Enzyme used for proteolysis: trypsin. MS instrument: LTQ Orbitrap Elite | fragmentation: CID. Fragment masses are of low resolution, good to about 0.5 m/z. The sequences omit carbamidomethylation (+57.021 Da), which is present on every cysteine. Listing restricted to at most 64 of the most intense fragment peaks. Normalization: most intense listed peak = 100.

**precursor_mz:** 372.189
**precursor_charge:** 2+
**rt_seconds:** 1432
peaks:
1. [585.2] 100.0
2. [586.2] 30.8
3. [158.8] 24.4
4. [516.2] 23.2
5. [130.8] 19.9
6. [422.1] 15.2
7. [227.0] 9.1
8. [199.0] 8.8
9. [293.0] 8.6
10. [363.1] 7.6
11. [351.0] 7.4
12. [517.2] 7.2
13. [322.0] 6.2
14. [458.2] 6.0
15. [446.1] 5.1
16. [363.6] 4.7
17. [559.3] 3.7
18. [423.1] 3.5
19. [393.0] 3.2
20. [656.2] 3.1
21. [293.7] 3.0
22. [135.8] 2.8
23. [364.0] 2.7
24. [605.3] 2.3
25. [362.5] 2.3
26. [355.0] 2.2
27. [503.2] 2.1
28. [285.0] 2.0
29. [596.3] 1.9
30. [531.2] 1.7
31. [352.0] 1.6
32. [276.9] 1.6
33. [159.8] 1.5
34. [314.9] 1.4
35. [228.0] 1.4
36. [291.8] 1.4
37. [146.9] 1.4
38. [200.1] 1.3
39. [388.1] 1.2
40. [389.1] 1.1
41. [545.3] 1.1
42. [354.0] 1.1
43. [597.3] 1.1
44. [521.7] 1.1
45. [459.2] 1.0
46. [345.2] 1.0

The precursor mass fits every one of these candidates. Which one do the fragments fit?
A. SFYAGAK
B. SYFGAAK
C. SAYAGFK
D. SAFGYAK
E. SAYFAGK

C (SAYAGFK).

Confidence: near certain
Peak annotations: 130.8: a2; 135.8: imm Y; 158.8: b2; 293.0: y5²⁺; 322.0: b3; 351.0: y3; 352.0: y3+i; 363.1: p-H2O²⁺; 393.0: b4; 422.1: y4; 423.1: y4+i; 585.2: y5; 586.2: y5+i; 656.2: y6